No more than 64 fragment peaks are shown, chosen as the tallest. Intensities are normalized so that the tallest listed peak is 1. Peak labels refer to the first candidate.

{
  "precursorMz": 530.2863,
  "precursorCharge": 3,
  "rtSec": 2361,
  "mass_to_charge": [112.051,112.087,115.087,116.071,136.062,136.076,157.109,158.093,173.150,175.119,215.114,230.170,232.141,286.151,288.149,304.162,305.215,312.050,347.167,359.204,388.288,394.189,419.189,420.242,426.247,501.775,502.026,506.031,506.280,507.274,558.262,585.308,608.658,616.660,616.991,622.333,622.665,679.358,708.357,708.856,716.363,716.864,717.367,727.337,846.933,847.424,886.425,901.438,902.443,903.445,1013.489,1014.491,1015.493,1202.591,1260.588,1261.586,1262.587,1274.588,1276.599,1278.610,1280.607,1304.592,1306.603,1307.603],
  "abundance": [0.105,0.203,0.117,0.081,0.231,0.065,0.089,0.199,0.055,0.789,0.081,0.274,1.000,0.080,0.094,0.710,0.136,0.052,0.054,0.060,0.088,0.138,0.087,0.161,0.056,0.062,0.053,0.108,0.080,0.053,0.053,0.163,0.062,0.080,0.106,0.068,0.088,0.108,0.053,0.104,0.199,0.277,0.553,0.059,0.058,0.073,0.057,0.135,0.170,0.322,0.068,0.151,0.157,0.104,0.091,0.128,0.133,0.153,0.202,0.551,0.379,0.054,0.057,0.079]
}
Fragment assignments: 112.087 imm(R-NH3), 157.109 y1-H2O, 158.093 y1-NH3, 175.119 y1, 215.114 y2-NH3, 232.141 y2, 305.215 cleaved tag, 347.167 y3, 420.242 b1, 507.274 b2, 585.308 y8^2, 679.358 b7^2
Top candidate: [+304.2071]-DSSSEK[+304.2071]DGR
Estimated probability: 0.99
Modifications: a TMTpro tag on the N-terminus and a TMTpro tag on K6
Molecular formula: C52[13C]14H111N15[15N]4O25
Calculated mass: 1587.8350 Da
Cleavages seen: 5 of 8
Protein: Protein capicua homolog (CIC, Q96RK0)
Precursor neutral mass: 1587.837 Da
Stretches of unproven order: S3-K6

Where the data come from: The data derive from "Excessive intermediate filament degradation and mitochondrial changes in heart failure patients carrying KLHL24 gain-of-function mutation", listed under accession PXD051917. Organism(s): Homo sapiens. The peptides come from proteins digested with trypsin. The mass spectrometer used was Orbitrap Exploris 480, with HCD as the fragmentation method.